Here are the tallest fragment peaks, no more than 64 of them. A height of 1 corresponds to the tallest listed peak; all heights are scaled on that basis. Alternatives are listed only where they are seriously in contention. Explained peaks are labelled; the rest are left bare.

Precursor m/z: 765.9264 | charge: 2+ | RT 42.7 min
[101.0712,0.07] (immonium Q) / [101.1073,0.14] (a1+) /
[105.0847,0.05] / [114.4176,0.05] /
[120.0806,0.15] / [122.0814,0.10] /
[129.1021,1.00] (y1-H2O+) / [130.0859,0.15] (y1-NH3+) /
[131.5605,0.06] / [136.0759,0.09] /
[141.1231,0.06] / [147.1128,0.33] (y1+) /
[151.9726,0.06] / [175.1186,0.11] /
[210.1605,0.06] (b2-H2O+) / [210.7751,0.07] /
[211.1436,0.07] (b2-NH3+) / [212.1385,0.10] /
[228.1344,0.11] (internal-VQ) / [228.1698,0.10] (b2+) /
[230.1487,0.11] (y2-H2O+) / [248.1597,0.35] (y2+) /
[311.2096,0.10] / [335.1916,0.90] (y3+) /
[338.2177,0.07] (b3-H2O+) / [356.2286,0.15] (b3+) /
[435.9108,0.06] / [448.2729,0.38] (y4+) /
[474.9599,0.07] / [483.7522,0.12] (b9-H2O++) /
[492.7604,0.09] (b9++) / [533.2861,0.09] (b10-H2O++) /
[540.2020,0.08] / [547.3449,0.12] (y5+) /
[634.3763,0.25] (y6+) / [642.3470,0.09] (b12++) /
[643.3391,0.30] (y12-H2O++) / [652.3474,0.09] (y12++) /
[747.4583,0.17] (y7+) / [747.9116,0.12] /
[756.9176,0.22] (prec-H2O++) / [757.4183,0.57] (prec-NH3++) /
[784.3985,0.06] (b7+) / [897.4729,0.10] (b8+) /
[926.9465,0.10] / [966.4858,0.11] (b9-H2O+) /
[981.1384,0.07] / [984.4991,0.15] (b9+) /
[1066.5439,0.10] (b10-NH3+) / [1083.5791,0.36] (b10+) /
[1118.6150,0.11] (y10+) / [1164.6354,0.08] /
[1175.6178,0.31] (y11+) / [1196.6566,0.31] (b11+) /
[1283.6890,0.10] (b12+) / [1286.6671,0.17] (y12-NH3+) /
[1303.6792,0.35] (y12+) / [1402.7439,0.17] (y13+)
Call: KVQGNQELSVISTK - 99%
Modified residues: none
Chemical formula: C65H115N19O23
Calculated monoisotopic mass: 1529.8413 Da
Mass error: -2.0 ppm
Cleavages seen: 11 of 13
Protein: Mg-protoporphyrin IX chelatase (AXG93_698s1030, A0A176VEP4)
Protein's organism: Marchantia polymorpha
Neutral mass: 1529.838 Da
Order not fixed by the main ion series: N5-E7

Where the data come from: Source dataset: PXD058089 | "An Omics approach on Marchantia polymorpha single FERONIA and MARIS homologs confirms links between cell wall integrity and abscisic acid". Sample species: Marchantia polymorpha. Experimental condition: run type: fraction series; material: thallus with rhizoids; pooled conditions: Tak-1, Tak-2, Mpfer-1, Mpmri-1; extract: strong cation exchange fractionation; fraction: SCX fraction 6. Proteins were subjected to digestion with trypsin. The spectra come from Q Exactive Plus, and fragmentation was by HCD.